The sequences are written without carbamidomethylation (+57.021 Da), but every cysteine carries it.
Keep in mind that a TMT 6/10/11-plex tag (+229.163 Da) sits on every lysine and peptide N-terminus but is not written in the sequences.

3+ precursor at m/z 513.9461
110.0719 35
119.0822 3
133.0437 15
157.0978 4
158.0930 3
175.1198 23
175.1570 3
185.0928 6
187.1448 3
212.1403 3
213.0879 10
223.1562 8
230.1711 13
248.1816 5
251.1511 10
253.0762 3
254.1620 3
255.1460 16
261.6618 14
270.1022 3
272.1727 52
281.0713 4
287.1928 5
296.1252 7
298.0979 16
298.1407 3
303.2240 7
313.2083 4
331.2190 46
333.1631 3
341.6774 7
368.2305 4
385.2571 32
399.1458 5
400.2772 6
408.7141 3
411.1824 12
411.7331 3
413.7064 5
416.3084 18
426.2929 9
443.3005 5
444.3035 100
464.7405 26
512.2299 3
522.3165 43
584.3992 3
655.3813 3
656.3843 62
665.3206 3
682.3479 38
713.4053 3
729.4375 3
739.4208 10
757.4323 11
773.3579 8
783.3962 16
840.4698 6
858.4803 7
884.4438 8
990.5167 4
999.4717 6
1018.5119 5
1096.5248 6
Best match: TIPN[Deamidated]TTCHLPR
Reliability: secure, 99%
Alternatives: -
Modified residues: deamidation on N4
Molecular formula: C63[13C]4H111N18[15N]O20S
Calculated monoisotopic mass: 1538.8078 Da
Error: +5.6 ppm
Share of listed intensity explained: 86%
From protein: Sodium/mannose cotransporter SLC5A10 (Slc5a10, Q5SWY8)
Location: 236-246
Precursor neutral mass: 1538.816 Da
Peaks accounted for: 175.1198: y1; 272.1727: y2; 385.2571: y3; 522.3165: y4; 261.6618: y4^2; 682.3479: y5; 341.6774: y5^2; 783.3962: y6; 884.4438: y7; 999.4717: y8; 1096.5248: y9; 331.2190: b1; 444.3035: b2; 656.3843: b4; 757.4323: b5; 858.4803: b6; 1018.5119: b7; 158.0930: y1-NH3; 254.1620: y2-H2O; 255.1460: y2-NH3; 368.2305: y3-NH3; 665.3206: y5-NH3; 333.1631: y5-NH3^2; 426.2929: b2-H2O; 739.4208: b5-H2O; 840.4698: b6-H2O; 303.2240: a1; 416.3084: a2; 729.4375: a5; 990.5167: a7; 185.0928: internal PN[Deamidated]-CO; 213.0879: internal PN[Deamidated]; 223.1562: internal HL-CO; 251.1511: internal HL; 270.1022: internal CH-CO; 298.0979: internal CH; 399.1458: internal TCH; 411.1824: internal CHL; 512.2299: internal TCHL; 110.0719: immonium H; 133.0437: immonium C(cam); 230.1711: tag ion

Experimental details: The sample analysed here came from Mus musculus. The sample: strain: C57BL/6J; material: pancreatic islets.